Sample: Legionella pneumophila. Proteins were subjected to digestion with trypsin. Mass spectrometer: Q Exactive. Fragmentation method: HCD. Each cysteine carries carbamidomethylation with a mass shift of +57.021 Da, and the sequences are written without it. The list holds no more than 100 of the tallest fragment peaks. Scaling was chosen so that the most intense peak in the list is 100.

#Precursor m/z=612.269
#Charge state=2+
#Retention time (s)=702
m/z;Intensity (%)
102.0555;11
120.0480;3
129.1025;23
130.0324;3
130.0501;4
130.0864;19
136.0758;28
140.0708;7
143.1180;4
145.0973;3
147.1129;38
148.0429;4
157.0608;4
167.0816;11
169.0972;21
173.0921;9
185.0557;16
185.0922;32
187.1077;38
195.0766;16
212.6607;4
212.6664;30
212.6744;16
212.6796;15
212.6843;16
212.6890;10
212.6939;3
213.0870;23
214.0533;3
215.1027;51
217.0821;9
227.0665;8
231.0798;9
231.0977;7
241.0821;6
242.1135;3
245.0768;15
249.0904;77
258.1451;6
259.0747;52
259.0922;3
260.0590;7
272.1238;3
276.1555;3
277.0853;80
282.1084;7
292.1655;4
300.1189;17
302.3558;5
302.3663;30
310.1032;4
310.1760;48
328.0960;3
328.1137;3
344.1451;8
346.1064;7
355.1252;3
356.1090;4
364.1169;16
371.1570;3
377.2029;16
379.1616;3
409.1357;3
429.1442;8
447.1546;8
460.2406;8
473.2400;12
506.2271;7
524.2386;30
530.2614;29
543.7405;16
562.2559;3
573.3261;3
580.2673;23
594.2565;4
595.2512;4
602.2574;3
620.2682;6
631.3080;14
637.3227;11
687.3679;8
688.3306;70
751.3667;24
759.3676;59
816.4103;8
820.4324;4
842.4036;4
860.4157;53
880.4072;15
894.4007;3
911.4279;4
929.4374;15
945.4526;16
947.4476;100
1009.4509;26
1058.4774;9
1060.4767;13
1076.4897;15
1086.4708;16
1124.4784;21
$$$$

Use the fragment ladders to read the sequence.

Precursor (2+) at m/z 612.269: neutral mass 1222.523 Da.

Take water plus a proton (19.018) as the start and read the y series from the C-terminus:
y1 147.1129: +128.0951 = K
y2 310.1760: +163.0631 = Y
y3 473.2400: +163.0640 = Y
y4 530.2614: +57.0214 = G
y5 631.3080: +101.0466 = T
y6 688.3306: +57.0226 = G
y7 759.3676: +71.0370 = A
y8 860.4157: +101.0481 = T
y9 947.4476: +87.0319 = S
y10 1076.4897: +129.0421 = E
The gap from the last y ion to the whole peptide (MH+) is 147.04, which corresponds to M(+15.99)

b series, N-terminal residue first, counted from a proton (1.007):
b2 277.0853: +276.0780 = a gap consistent with E + M(+15.99)
b3 364.1169: +87.0316 = S

M[+15.9949]ESTAGTGYYK matches; calculated mass 1222.518 Da.

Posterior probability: 99%
Ion assignments: y1 = 147.1129, y2 = 310.1760, y3 = 473.2400, y4 = 530.2614, y5 = 631.3080, y6 = 688.3306, y7 = 759.3676, y8 = 860.4157, y9 = 947.4476, y10 = 1076.4897, b2 = 277.0853, b3 = 364.1169, y1-H2O = 129.1025, y1-NH3 = 130.0864, y2-H2O = 292.1655, y8-H2O = 842.4036, y9-H2O = 929.4374, y10-H2O = 1058.4774, b2-CH4SO = 213.0870, b2-H2O = 259.0747, b3-CH4SO = 300.1189, b3-H2O = 346.1064, b4-H2O = 447.1546, a1 = 120.0480, a2 = 249.0904, prec-CH4SO^2 = 580.2673, internal TA-CO = 145.0973, internal TA = 173.0921, internal ES = 217.0821, internal GTGY = 379.1616, imm. E = 102.0555, imm. Y = 136.0758
Probable second peptide in the scan: VDEENIM[+15.9949]TEK, 2+, precursor 612.28. Ions: b2 = 215.1027, y2 = 276.1555, b3 = 344.1451, y3 = 377.2029, y4 = 524.2386, y5 = 637.3227, y6 = 751.3667, y7 = 880.4072, y8 = 1009.4509, y9 = 1124.4784